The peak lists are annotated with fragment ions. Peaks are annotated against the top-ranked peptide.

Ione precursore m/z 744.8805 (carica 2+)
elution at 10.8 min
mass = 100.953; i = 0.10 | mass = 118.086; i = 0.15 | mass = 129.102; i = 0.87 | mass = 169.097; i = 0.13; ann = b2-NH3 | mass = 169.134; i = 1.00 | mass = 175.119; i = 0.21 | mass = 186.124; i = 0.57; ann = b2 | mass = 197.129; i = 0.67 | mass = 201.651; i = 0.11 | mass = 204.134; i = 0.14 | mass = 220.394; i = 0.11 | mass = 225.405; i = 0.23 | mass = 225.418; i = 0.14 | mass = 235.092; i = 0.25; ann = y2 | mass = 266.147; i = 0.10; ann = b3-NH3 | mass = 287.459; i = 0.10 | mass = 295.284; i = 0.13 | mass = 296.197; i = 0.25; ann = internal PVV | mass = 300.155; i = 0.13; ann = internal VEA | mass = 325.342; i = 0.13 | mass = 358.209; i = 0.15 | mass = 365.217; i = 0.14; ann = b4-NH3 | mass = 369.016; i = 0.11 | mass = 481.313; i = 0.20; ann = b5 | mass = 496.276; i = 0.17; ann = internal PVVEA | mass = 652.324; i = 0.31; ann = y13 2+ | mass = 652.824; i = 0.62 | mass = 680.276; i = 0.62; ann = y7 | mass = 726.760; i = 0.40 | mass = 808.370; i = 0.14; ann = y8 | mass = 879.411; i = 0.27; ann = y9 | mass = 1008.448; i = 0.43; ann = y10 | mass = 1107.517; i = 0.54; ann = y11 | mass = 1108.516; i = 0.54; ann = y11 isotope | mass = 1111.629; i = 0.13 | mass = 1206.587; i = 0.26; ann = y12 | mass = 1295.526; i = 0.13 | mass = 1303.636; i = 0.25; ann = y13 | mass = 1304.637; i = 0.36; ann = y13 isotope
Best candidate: GKPVVEAKPSSSSSE
How sure: 0.99
PTMs: none
Elemental formula: C62H105N17O25
Calculated monoisotopic mass: 1487.7468 Da
Cleavages seen: 8 of 14
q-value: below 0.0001
Measured neutral mass: 1487.746 Da

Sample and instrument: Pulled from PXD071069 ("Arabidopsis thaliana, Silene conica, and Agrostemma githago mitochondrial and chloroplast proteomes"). The sample: organism: Arabidopsis thaliana; strain: Col-0; material: purified chloroplasts from rosette leaves; time: about 9 weeks after sowing; medium: potting mix, short day (10 h light); extract: PreOmics iST lysis, S-trap tryptic digest. The sample was digested using trypsin. MS instrument: Q Exactive HF | fragmentation: HCD.